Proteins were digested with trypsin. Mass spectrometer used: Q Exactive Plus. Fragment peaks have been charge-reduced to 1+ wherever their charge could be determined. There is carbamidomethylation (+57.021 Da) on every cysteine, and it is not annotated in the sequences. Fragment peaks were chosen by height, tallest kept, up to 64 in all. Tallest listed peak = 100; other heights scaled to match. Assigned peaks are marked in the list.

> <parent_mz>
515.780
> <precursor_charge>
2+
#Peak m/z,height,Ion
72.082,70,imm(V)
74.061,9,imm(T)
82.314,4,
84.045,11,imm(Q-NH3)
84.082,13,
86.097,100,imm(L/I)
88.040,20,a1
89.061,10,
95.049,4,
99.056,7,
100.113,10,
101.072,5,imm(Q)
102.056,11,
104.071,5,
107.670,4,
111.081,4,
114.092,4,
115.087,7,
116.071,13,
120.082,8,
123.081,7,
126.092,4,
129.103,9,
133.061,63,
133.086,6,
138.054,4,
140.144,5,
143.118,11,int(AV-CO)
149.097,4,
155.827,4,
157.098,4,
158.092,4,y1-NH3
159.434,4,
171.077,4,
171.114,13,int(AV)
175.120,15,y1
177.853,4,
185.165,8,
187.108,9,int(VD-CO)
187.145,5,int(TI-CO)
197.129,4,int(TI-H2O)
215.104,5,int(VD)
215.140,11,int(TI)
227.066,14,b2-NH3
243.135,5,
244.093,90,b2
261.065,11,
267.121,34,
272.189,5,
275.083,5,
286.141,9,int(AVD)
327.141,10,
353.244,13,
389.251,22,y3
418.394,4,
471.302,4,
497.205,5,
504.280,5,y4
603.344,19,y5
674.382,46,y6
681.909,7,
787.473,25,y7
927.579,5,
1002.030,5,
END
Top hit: DQLAVDTIR (99%)
Elemental formula: C43H75N13O16
Intensity explained: 60%
Cleavages seen: 6 of 8
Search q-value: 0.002
Observed mass: 1029.545 Da
Stretches of unproven order: D1-Q2, T7-I8